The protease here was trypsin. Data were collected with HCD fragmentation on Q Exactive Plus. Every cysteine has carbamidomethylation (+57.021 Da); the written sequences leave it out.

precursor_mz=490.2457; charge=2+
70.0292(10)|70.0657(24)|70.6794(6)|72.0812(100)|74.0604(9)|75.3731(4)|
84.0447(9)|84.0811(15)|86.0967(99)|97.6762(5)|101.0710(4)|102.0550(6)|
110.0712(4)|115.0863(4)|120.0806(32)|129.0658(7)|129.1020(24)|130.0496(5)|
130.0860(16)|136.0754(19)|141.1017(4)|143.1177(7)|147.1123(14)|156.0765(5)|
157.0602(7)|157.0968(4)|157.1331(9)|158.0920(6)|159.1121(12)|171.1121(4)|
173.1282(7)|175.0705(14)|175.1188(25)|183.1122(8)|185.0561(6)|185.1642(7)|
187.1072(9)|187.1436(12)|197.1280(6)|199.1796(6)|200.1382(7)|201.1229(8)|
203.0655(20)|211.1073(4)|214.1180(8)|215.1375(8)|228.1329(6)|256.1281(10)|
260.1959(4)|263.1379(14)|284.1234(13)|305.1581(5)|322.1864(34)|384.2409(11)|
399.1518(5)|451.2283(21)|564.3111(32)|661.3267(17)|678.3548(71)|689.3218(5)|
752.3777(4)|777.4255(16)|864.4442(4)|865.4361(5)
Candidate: DSVNLEFR
Est. probability: 99%
Theoretical neutral mass: 978.4771 Da
Precursor error: -0.2 ppm
Intensity explained: 63%
Observed mass: 978.477 Da
Peak identities: immonium V = 72.0812; immonium E-H2O = 84.0447; immonium L/I = 86.0967; immonium E = 102.0550; immonium F = 120.0806; y1-NH3 = 158.0920; internal SV-CO = 159.1121; a2 = 175.0705; y1 = 175.1188; b2-H2O = 185.0561; internal SV = 187.1072; internal NL-CO = 200.1382; b2 = 203.0655; internal VN = 214.1180; internal NL = 228.1329; b3-H2O = 284.1234; y2-NH3 = 305.1581; y2 = 322.1864; b4-NH3 = 399.1518; y3 = 451.2283; y4 = 564.3111; y5-NH3 = 661.3267; y5 = 678.3548; y6 = 777.4255